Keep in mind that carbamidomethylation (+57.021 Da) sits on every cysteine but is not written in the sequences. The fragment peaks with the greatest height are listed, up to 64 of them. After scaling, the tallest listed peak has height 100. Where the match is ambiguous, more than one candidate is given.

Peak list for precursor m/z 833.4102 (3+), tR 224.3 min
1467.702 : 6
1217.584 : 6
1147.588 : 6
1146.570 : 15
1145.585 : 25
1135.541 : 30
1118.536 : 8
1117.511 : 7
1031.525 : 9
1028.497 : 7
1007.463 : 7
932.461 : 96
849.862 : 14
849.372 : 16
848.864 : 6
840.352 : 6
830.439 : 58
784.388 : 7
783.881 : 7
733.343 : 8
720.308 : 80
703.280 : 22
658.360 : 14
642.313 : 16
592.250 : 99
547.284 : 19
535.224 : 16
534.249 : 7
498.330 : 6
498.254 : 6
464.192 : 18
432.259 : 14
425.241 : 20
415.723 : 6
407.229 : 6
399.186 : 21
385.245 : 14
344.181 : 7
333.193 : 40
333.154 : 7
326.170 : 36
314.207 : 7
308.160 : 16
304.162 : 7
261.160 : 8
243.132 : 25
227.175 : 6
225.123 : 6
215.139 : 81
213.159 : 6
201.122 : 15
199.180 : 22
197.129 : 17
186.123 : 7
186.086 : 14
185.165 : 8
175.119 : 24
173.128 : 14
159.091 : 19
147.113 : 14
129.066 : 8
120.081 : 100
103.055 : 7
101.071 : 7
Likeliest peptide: LLGTLCSFDQFANVVLQGACER [confident]
Elemental formula: C108H172N30O34S2
Theoretical neutral mass: 2497.2094 Da
Matched intensity: 59%
Backbone bonds with an ion: 14 of 21
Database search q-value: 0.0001
Stretches of unproven order: G3-T4, S7-Q10, F11-A12, V15-L16
Identified fragments:
| m/z | ion |
|---|---|
| 175.119 | y_1 +R |
| 304.162 | y_2 +E |
| 464.192 | y_3 +C |
| 535.224 | y_4 +A |
| 592.250 | y_5 +G |
| 720.308 | y_6 +Q |
| 932.461 | y_8 +VL |
| 1031.525 | y_9 +V |
| 1145.585 | y_10 +N |
| 227.175 | b_2 +LL |
| 385.245 | b_4 +GT |
| 498.330 | b_5 +L |
| 658.360 | b_6 +C |
| 1135.541 | b_10 |
| 1467.702 | b_13 +FAN |
| 703.280 | y_6-NH3 |
| 199.180 | a_2 |
| 129.066 | int GA |
| 185.165 | int VL-CO |
| 186.086 | int AN |
| 197.129 | int TL-H2O |
| 213.159 | int VL |
| 215.139 | int TL |
| 333.154 | int FAN |
| 101.071 | imm Q |
| 120.081 | imm F |

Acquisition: Digestion was done with trypsin. Instrument = Q Exactive.